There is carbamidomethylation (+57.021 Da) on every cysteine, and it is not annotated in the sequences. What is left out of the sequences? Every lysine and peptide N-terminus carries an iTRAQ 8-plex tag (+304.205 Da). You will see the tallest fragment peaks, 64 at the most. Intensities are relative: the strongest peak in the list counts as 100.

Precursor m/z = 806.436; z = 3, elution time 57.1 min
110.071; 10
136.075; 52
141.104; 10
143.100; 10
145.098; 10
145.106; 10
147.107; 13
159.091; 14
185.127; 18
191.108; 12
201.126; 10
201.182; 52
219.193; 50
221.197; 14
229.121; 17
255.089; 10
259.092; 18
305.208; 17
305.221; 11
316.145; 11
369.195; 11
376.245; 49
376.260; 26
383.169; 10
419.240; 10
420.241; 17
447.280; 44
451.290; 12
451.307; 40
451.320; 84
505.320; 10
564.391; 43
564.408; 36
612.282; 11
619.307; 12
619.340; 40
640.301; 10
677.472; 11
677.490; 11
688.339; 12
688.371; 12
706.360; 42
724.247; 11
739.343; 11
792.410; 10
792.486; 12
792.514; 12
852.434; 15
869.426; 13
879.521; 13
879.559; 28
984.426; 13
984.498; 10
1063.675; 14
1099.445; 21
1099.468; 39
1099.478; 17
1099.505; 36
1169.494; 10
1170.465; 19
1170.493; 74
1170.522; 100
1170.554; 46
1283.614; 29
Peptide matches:
#1 AAGDSYDDAIAALSDLLK (firm)
Intensity explained: 39% | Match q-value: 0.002 | Source protein: Carbonic anhydrase (Ahy_B03g062761, A0A444ZV68) | Location: 24-41 | Protein's organism: Arachis hypogaea | Precursor neutral mass: 2416.286 Da | Specificity: one end was not made by the enzyme | Order taken from the database: G3-D4, A12-L13
Peak assignments:
110.071; 10 [?]
136.075; 52 [imm. Y]
141.104; 10 [?]
143.100; 10 [?]
145.098; 10 [?]
145.106; 10 [?]
147.107; 13 [?]
159.091; 14 [?]
185.127; 18 [?]
191.108; 12 [?]
201.126; 10 [?]
201.182; 52 [?]
219.193; 50 [?]
221.197; 14 [?]
229.121; 17 [?]
255.089; 10 [?]
259.092; 18 [?]
305.208; 17 [?]
305.221; 11 [?]
316.145; 11 [?]
369.195; 11 [?]
376.245; 49 [b1]
376.260; 26 [?]
383.169; 10 [?]
419.240; 10 [?]
420.241; 17 [?]
447.280; 44 [b2]
451.290; 12 [?]
451.307; 40 [?]
451.320; 84 [y1]
505.320; 10 [?]
564.391; 43 [?]
564.408; 36 [y2]
612.282; 11 [?]
619.307; 12 [?]
619.340; 40 [b4]
640.301; 10 [?]
677.472; 11 [?]
677.490; 11 [y3]
688.339; 12 [?]
688.371; 12 [?]
706.360; 42 [b5]
724.247; 11 [?]
739.343; 11 [?]
792.410; 10 [?]
792.486; 12 [?]
792.514; 12 [y4]
852.434; 15 [?]
869.426; 13 [b6]
879.521; 13 [?]
879.559; 28 [y5]
984.426; 13 [?]
984.498; 10 [?]
1063.675; 14 [y7]
1099.445; 21 [?]
1099.468; 39 [?]
1099.478; 17 [b8]
1099.505; 36 [?]
1169.494; 10 [?]
1170.465; 19 [?]
1170.493; 74 [?]
1170.522; 100 [b9]
1170.554; 46 [?]
1283.614; 29 [b10]

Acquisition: The sample comes from Arachis hypogaea. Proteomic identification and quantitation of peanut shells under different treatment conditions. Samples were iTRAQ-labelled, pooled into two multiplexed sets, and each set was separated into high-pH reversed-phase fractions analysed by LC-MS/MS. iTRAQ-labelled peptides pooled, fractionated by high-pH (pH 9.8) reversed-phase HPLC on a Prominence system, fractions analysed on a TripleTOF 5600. The sample was digested using trypsin. Recorded on TripleTOF 5600.